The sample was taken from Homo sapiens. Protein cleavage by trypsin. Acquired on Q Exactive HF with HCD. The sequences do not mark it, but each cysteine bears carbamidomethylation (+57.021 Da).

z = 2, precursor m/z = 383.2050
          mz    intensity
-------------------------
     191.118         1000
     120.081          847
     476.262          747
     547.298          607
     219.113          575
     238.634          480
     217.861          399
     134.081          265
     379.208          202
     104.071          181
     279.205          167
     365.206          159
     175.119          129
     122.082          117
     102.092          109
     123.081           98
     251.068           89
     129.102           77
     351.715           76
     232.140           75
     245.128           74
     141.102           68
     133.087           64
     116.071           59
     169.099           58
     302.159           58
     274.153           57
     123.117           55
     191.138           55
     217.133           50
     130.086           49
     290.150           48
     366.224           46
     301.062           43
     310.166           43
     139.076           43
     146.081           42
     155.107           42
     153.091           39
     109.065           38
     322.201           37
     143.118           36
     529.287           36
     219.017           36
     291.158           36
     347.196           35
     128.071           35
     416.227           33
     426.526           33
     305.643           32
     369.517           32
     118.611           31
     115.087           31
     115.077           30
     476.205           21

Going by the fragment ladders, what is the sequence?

The uncharged mass of the precursor at m/z 383.2050 (2+) is 764.395 Da.

From a start of water plus a proton (19.018), the y ions read from the C-terminal end:
y1 175.119: +156.101 = R
y2 232.140: +57.021 = G
y3 379.208: +147.068 = F
y4 476.262: +97.054 = P
y5 547.298: +71.036 = A
From the last y ion to the whole peptide (MH+): 218.10 = a gap (could be A + F, in either order)

Start at 1.007 (a proton) and follow the b series from the N-terminus:
b2 219.113: +218.106 = a gap (could be A + F, in either order)
b3 290.150: +71.037 = A

Combined: (218.106 Da)APFGR. These steps give only the mass of each gap.

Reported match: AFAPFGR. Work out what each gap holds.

218.106 = AF (calculated 218.106)
The whole peptide comes to 764.397 Da, against 764.395 measured.

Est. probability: 95%
Assigned peaks: 175.119 y1 | 232.140 y2 | 379.208 y3 | 476.262 y4 | 238.634 y4²⁺ | 547.298 y5 | 274.153 y5²⁺ | 219.113 b2 | 290.150 b3 | 191.118 a2 | 141.102 int AP-CO | 169.099 int AP | 217.133 int PF-CO | 245.128 int PF | 120.081 imm F